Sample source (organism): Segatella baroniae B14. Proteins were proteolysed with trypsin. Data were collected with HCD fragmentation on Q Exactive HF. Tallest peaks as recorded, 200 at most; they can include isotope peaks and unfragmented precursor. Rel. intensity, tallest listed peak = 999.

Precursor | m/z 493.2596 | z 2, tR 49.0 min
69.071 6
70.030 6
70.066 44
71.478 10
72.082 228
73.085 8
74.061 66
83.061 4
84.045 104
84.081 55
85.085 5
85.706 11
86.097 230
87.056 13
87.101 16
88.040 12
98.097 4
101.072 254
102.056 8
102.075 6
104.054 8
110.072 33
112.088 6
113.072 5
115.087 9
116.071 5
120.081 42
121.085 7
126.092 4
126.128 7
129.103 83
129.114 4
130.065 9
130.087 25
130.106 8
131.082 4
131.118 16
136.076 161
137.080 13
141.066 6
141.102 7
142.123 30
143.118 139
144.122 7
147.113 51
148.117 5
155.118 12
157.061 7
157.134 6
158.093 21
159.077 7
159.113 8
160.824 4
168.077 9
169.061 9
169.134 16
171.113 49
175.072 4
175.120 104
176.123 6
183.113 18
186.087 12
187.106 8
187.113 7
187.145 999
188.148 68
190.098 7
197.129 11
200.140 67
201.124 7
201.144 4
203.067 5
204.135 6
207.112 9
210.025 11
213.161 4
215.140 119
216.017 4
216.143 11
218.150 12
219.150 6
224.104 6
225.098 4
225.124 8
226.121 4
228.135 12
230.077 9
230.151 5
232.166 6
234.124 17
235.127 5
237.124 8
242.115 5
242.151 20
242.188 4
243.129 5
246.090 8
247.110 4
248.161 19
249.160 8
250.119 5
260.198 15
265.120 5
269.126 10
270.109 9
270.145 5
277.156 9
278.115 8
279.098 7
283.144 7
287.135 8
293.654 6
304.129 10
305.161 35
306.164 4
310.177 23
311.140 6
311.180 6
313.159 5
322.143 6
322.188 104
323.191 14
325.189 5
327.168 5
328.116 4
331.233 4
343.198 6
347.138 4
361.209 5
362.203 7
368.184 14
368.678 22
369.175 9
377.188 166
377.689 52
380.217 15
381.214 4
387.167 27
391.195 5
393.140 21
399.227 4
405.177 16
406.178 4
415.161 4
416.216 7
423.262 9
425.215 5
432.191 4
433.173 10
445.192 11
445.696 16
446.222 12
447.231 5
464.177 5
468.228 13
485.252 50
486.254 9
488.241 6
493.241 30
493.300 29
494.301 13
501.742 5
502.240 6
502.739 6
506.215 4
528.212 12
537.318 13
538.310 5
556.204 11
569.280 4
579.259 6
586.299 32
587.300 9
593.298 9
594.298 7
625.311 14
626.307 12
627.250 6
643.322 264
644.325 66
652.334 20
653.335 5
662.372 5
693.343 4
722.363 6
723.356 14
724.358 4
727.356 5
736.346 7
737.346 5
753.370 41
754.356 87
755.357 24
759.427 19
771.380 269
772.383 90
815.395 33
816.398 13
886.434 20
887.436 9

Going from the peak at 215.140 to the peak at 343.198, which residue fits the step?
The peaks are 128.058 apart, matching glutamine (Q) with residue mass 128.059.

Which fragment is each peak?
mz,ion
187.145,a(2)+
771.380,y(6)+
643.322,y(5)+
101.072,Q immonium
86.097,L/I immonium
377.188,y(6)-H2O++
136.076,Y immonium
215.140,b(2)+
84.045,Q-NH3 immonium
175.120,y(1)+
322.188,y(2)+
772.383,y(6)+ 13C
754.356,y(6)-NH3+
188.148,a(2)+ 13C
644.325,y(5)+ 13C
74.061,a(1)+
377.689,y(6)-H2O++ 13C
485.252,y(3)+
120.081,F immonium
753.370,y(6)-H2O+
305.161,y(2)-NH3+
586.299,y(4)+
755.357,y(6)-NH3+ 13C
158.093,y(1)-NH3+
242.151,int LQ
87.101,L/I immonium 13C
323.191,y(2)+ 13C
625.311,y(5)-H2O+
137.080,Y immonium 13C
468.228,y(3)-NH3+
186.087,int QG
216.143,b(2)+ 13C
197.129,b(2)-H2O+
304.129,int GTY-H2O
269.126,int QGT-H2O
486.254,y(3)+ 13C
587.300,y(4)+ 13C
237.124,int TY-CO
287.135,int QGT
159.077,int GT
121.085,F immonium 13C
283.144,int YF-CO
102.075,Q immonium 13C
141.066,int GT-H2O
293.654,y(4)++
322.143,int GTY
112.088,R-NH3 immonium
343.198,b(3)+
311.140,int YF
176.123,y(1)+ 13C
325.189,b(3)-H2O+
313.159,y(5)-H2O++
265.120,int TY
306.164,y(2)-NH3+ 13C
247.110,int TY-H2O
131.082,int GT-CO
129.114,R immonium

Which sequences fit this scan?
  TLQGTYFR	0.99

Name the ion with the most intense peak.
For m/z 187.145, the assignment is a(2)+: the first 2 residues (TL), charge 1+, minus CO.

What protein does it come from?
Putative lipoprotein (PBR_0174, D8DZW7), residues 153 to 160.

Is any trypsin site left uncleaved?
None present.

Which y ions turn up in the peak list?
y1, y2, y3, y4, y5 and y6.